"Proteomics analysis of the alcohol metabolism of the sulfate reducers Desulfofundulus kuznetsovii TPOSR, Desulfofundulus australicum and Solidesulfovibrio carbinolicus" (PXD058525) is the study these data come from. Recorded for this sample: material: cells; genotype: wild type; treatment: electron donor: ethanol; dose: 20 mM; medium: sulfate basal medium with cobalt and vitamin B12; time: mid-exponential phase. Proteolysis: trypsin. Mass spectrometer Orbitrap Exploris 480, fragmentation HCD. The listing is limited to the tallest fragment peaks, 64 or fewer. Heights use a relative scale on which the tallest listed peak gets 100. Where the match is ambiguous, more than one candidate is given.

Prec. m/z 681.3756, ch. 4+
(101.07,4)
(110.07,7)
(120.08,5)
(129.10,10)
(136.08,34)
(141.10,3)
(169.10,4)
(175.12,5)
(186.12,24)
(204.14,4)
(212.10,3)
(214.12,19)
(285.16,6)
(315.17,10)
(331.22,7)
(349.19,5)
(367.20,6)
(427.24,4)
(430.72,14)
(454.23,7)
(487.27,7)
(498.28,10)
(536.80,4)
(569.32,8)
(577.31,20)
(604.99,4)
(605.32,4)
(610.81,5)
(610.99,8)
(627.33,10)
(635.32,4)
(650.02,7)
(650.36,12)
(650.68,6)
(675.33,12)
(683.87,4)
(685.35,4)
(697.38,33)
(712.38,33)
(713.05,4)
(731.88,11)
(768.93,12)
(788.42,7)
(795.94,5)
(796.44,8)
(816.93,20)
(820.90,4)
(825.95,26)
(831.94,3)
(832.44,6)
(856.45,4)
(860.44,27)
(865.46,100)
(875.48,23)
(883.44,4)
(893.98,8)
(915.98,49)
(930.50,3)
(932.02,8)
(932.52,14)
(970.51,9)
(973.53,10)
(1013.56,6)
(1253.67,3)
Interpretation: RAQAAAQYLVNLGIGADRLSTVSYGK [99%]
PTMs: none; Molecular formula: C119H196N36O37; Calculated mass: 2721.4562 Da; Precursor mass error: +6.3 ppm; Explained intensity: 55%; Protein match: Peptidoglycan-associated lipoprotein (pal, A0A4V0YR22); Precursor neutral mass: 2721.473 Da
Ions assigned:
101.07,Imm-Q
129.10,y1-H2O
136.08,Imm-Y
186.12,y2-H2O
204.14,y2
214.12,internal VN
285.16,b6++
349.19,b7++
367.20,y3
427.24,b4
430.72,b8++
454.23,y4
487.27,b9++
498.28,b5
536.80,b10++
569.32,b6
627.33,y12++
650.36,b12++
683.87,y13++
697.38,b7
712.38,y14++
768.93,y15++
816.93,y16-H2O++
825.95,y16++
832.44,y24+++
860.44,b8
875.48,y17++
932.02,y18++
932.52,y18++ isotope
973.53,b9
1013.56,y19++
1253.67,y12